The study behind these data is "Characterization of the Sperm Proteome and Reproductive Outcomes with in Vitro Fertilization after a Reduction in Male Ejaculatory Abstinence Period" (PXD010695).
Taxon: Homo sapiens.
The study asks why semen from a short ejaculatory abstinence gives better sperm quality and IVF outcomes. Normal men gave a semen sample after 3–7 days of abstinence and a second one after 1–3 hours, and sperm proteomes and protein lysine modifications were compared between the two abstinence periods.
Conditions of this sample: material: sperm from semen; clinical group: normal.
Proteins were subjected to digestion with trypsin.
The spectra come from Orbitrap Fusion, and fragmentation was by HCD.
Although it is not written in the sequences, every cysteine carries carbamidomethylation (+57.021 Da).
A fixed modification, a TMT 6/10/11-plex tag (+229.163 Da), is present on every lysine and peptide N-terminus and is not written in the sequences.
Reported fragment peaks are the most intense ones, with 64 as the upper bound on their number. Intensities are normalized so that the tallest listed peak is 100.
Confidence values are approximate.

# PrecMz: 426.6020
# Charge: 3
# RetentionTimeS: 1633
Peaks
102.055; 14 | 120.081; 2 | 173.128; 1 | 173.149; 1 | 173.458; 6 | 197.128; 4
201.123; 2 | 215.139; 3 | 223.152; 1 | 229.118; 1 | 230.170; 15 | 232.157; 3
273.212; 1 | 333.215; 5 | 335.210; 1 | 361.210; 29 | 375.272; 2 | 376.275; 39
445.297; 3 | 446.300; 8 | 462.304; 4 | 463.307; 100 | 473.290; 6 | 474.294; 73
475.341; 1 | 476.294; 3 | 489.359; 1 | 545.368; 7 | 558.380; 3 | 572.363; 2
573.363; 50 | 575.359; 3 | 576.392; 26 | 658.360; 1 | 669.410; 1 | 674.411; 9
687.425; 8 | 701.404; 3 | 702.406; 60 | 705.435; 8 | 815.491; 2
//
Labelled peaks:
* 376.275 = y1
* 463.307 = y2
* 232.157 = y2++
* 576.392 = y3
* 705.435 = y4
* 361.210 = b1
* 474.294 = b2
* 573.363 = b3
* 702.406 = b4
* 815.491 = b5
* 445.297 = y2-H2O
* 223.152 = y2-H2O++
* 558.380 = y3-H2O
* 687.425 = y4-H2O
* 333.215 = a1
* 446.300 = a2
* 545.368 = a3
* 674.411 = a4
* 173.128 = internal LS-CO
* 201.123 = internal LS
* 229.118 = internal VE
* 102.055 = immonium E
* 230.170 = cleaved tag
Possible peptides:
- MLVELSK (confidence 98%)
Elemental formula: C52[13C]8H106N10[15N]2O15S | Monoisotopic mass: 1276.7830 Da | Share of listed intensity explained: 91% | Cleavages seen: 6 of 6 | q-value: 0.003 | Source protein: T-complex protein 1 subunit delta (CCT4, P50991) | Organism: Homo sapiens | Observed mass: 1276.784 Da